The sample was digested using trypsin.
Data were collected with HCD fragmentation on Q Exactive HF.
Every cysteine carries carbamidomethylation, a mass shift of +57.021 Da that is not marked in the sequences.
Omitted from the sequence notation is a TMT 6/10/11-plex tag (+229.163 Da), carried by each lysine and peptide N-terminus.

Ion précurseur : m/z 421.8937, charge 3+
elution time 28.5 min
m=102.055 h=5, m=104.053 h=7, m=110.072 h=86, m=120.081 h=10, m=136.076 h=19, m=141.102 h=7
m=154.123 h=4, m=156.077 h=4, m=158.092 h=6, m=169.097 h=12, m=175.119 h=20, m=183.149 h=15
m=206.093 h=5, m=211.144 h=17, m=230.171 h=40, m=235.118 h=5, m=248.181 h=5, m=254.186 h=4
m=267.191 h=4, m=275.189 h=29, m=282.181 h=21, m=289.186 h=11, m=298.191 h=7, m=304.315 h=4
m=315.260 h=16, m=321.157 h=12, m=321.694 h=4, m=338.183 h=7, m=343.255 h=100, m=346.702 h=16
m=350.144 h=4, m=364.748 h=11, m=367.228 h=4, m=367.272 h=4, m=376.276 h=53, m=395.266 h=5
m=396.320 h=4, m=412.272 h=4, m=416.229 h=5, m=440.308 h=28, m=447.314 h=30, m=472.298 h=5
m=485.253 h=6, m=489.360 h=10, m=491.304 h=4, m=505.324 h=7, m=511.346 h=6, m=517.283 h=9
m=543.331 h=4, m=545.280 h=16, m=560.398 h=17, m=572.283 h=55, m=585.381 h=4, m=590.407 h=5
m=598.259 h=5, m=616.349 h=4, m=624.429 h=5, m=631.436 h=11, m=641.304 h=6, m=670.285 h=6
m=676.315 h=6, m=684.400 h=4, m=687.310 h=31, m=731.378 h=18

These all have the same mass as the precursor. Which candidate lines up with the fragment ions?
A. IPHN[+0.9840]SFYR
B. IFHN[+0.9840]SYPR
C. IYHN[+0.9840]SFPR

The answer is A. Matched ions (b and y): 10 for A, 3 for B and 3 for C.

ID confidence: high, 99%
Fragment assignments:
- 110.072: imm. H
- 120.081: imm. F
- 136.076: imm. Y
- 158.092: y1-NH3+
- 175.119: y1+
- 230.171: whole tag
- 235.118: PH internal
- 289.186: b3++
- 315.260: a1+
- 321.157: y2-NH3+
- 338.183: y2+
- 343.255: b1+
- 346.702: b4++
- 350.144: PHN[+0.9840] internal
- 440.308: b2+
- 485.253: y3+
- 545.280: b7++
- 572.283: y4+
- 670.285: y5-NH3+
- 687.310: y5+